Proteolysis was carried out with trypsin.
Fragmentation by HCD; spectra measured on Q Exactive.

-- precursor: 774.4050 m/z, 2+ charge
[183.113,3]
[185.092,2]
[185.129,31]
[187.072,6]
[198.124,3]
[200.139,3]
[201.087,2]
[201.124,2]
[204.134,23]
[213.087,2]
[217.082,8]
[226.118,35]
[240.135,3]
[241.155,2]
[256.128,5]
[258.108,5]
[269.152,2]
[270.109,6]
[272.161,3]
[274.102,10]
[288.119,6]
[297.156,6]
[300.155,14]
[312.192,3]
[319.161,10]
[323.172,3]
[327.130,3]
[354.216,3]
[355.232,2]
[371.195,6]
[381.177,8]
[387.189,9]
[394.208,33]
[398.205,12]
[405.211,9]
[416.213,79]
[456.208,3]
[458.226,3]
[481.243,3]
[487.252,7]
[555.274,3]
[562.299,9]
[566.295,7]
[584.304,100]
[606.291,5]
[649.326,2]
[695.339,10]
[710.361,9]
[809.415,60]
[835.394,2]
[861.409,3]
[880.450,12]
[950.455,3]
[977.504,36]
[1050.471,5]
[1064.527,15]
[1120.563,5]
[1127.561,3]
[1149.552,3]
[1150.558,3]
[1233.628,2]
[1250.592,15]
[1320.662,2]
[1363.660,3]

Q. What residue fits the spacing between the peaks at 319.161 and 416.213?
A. Delta = 97.052; match: proline (P) (residue mass 97.053).

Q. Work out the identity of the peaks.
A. 204.134: y2, 319.161: y3, 416.213: y4, 487.252: y5, 584.304: y6, 809.415: y8, 405.211: y8++, 880.450: y9, 977.504: y10, 1064.527: y11, 1250.592: y13, 185.129: b2, 355.232: b4, 398.205: y4-H2O, 566.295: y6-H2O, 695.339: y7-NH3, 185.092: int. SP, 187.072: int. GE, 198.124: int. PQ-CO, 213.087: int. PD, 217.082: int. ES, 226.118: int. PQ, 256.128: int. SPA, 270.109: int. PDG, 274.102: int. GES, 297.156: int. APQ, 300.155: int. LGE, 323.172: int. PQP, 381.177: int. PAPD, 387.189: int. LGES, 394.208: int. PAPQ, 562.299: int. PAPQPA, 606.291: int. PQPAPD

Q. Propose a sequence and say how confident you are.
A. AILGESPAPQPAPDGK (confidence 0.99)